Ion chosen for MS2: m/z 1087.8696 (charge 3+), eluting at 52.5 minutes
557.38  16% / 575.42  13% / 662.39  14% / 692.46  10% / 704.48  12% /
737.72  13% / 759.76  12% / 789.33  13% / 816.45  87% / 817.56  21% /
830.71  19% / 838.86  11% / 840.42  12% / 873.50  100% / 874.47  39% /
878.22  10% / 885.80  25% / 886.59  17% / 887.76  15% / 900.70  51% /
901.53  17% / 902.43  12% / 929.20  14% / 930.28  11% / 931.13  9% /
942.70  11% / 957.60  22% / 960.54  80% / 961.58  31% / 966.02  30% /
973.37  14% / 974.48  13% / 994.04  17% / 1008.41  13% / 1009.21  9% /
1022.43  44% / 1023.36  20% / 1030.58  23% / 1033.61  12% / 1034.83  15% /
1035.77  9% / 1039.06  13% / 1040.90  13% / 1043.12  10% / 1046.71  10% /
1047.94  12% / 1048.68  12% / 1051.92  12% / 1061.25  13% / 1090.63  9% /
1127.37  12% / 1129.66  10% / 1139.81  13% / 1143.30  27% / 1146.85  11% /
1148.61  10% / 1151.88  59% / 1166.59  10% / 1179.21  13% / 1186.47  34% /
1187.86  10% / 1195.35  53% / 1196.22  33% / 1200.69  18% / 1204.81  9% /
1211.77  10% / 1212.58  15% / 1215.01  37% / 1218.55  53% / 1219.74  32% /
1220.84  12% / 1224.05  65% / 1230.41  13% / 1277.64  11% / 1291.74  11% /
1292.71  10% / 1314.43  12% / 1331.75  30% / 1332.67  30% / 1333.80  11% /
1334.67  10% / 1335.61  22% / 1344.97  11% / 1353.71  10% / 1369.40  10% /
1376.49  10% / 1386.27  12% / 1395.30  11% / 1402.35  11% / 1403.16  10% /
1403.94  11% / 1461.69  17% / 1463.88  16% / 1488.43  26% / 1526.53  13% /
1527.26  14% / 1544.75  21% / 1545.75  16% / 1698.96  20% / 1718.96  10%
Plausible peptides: {"LPPPRPEDMLNAAAALDSALEESGPGSTGELR": "99%"}
Modified residues: none
Molecular formula: C138H225N39O50S
Calculated mass: 3260.5983 Da
Mass error: -3.5 ppm
Cleavages seen: 8 of 31
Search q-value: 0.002
Taxon: Homo sapiens
Observed mass: 3260.587 Da
What each peak is:
575.42  y5
662.39  y6
816.45  y8
873.50  y9
960.54  y10
1218.55  y12
1526.53  y30^2+
1033.61  b9
1022.43  b20^2+
1151.88  b22^2+
1195.35  b23^2+
1224.05  b24^2+
557.38  y5-18
1129.66  b10-17
966.02  y20^2+ or b19^2+
1331.75  b12 or y13
817.56  y8 M+1
874.47  y9 M+1
961.58  y10 M+1
1219.74  y12 M+1

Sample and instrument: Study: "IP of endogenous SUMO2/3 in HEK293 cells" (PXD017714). The sample was sourced from Homo sapiens. The study identifies endogenously SUMO2/3-modified proteins in HEK293 cells with tetracycline-induced BirA*-glucocorticoid receptor expression. Cells were treated with dexamethasone or ethanol vehicle, combined with heat shock (43 °C) or normal temperature (37 °C), in two biological replicates, and a normal IgG immunoprecipitation served as control. Sample conditions: strain: HEK293 Flp-In T-REx; material: cells; genotype: tetracycline-inducible BirA*-glucocorticoid receptor (wild type GR); treatment: vehicle (ethanol); time: 2 h; temperature: 37 °C (no heat shock); extract: SUMO2/3 immunoprecipitation. Cleaved with trypsin. Measured on LTQ Orbitrap Elite (CID). Fragments were measured at unit resolution, so match them within 0.5 m/z.